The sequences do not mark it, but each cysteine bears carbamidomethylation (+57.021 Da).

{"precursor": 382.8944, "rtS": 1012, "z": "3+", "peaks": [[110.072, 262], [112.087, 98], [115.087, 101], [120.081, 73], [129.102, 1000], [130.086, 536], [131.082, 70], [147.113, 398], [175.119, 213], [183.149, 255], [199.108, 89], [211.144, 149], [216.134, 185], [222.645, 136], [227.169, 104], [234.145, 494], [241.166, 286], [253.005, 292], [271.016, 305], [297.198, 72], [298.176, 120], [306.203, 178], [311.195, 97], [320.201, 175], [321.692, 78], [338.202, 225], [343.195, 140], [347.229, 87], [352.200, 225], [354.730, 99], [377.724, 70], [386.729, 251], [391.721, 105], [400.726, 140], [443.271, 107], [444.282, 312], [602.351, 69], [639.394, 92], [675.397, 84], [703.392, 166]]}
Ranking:
1. RKLM[Oxidation]SAPLSK | almost certain, 99%
Mass error: +2.0 ppm
Explained intensity: 55%
Backbone bonds with an ion: 5 of 9
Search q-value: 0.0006
Observed mass: 1145.661 Da
Residues the ladder does not order: R1-M4, S5-A6
Annotation:
- y1, 147.113
- y2, 234.145
- y3, 347.229
- y4, 444.282
- y4++, 222.645
- y6, 602.351
- b6, 703.392
- b6++, 352.200
- b7++, 400.726
- y1-H2O, 129.102
- y1-NH3, 130.086
- y2-H2O, 216.134
- b6-CH4SO, 639.394
- b6-H2O++, 343.195
- b7-H2O++, 391.721
- a6, 675.397
- PLS internal, 298.176
- imm. R-NH3, 112.087

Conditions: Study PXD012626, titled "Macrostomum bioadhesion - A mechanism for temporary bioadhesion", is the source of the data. Species sampled: Macrostomum lignano. Protein digestion was performed with trypsin. Recorded with HCD fragmentation (instrument: Q Exactive).